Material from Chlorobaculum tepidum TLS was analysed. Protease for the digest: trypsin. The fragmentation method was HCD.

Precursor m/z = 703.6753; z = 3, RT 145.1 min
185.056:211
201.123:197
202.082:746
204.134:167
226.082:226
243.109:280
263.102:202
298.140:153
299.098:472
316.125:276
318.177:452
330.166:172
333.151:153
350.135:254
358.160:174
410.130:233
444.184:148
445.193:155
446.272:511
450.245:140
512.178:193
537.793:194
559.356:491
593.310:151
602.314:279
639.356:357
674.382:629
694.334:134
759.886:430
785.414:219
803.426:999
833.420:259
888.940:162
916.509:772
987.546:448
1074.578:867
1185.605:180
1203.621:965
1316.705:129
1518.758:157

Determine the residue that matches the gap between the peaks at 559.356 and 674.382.
They sit 115.026 apart, and that matches aspartate (D) (residue mass 115.027).

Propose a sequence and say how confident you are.
SNNQFDSIESAIEDIKNGK (firm, 99%)

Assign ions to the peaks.
803.426: y7
1203.621: y11
1074.578: y10
916.509: y8
202.082: b2
674.382: y6
446.272: y4
559.356: y5
299.098: b3-17
318.177: y3
987.546: y9
759.886: y14(2+)
243.109: NQ internal
602.314: y11(2+)
316.125: b3
833.420: y15(2+)
350.135: FDS internal
785.414: y7-18
185.056: b2-17
263.102: FD internal
201.123: SI internal
537.793: y10(2+)
1185.605: y11-18
358.160: IED internal
330.166: SIE internal
204.134: y2
888.940: y16-17(2+)
1518.758: y14
445.193: DSIE internal
593.310: y11-18(2+)
444.184: b4
450.245: y8-17(2+)
1316.705: y12

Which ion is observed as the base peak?
m/z 803.426, ion y7, the last 7 residues (EDIKNGK), charge 1+.